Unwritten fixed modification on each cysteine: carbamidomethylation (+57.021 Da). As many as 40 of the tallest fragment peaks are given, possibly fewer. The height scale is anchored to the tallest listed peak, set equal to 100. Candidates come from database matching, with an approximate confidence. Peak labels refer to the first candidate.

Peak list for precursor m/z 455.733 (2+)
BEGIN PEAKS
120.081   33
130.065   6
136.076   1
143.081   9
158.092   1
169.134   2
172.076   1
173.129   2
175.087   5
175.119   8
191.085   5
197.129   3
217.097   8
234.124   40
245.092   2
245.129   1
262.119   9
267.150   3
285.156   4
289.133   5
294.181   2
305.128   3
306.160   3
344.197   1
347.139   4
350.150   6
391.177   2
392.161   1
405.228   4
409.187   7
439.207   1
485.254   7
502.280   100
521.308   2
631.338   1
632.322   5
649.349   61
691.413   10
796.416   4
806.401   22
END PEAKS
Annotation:
120.081 → Imm-F
158.092 → y1-NH3
169.134 → internal PV-CO
175.119 → y1
197.129 → internal PV
234.124 → a2
245.092 → b2-NH3
245.129 → internal FP
262.119 → b2
289.133 → y2-NH3
306.160 → y2
344.197 → internal FPV
391.177 → b3-H2O
392.161 → b3-NH3
405.228 → y3
409.187 → b3
485.254 → y4-NH3
502.280 → y4
632.322 → y5-NH3
649.349 → y5
796.416 → y6
Call: NFFPVMR
Est. probability: 0.99
PTMs: none
Chemical formula: C43H63N11O9S
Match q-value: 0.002
Precursor neutral mass: 909.451 Da
Order not fixed by the main ion series: none

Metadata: Digestion enzyme: trypsin. Mass spectrometer: Orbitrap Exploris 480.